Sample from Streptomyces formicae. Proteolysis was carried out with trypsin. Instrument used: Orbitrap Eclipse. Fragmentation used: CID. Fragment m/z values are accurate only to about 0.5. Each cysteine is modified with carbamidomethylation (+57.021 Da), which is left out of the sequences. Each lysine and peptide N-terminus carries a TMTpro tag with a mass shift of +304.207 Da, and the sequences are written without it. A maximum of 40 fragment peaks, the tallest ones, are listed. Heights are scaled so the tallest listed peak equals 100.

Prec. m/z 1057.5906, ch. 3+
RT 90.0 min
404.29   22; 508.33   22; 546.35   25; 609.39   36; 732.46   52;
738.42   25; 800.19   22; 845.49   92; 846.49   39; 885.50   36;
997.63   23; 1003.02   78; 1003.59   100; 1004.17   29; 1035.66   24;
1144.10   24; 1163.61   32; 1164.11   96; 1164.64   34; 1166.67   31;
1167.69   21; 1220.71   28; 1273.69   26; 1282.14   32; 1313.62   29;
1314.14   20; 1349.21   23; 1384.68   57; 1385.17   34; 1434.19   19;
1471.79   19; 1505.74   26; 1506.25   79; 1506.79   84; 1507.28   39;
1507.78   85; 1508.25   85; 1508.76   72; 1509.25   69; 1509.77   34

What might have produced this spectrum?
VAAGELPEGWEEKLPAFETGK
How sure: 0.99

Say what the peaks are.
ion	m/z
y15++	1164.11
b6	845.49
b13++	1003.02
y20++	1384.68
b5	732.46
b6 isotope	846.49
y5	885.50
y3	609.39
b18++	1282.14
y8	1166.67
y18++	1313.62
y4	738.42
b3	546.35
y7-H2O	1035.66
b16++	1144.10
y19++	1349.21
y9++	800.19
b1	404.29
y2	508.33
y8 isotope	1167.69

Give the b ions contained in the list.
b1, b3, b5, b6, b13, b16 and b18.

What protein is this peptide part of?
Transketolase (KY5_1859, A0A291Q5W8), residues 349 to 369.

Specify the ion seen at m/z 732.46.
m/z 732.46 is identified as b5, representing the first 5 residues (VAAGE), charge 1+.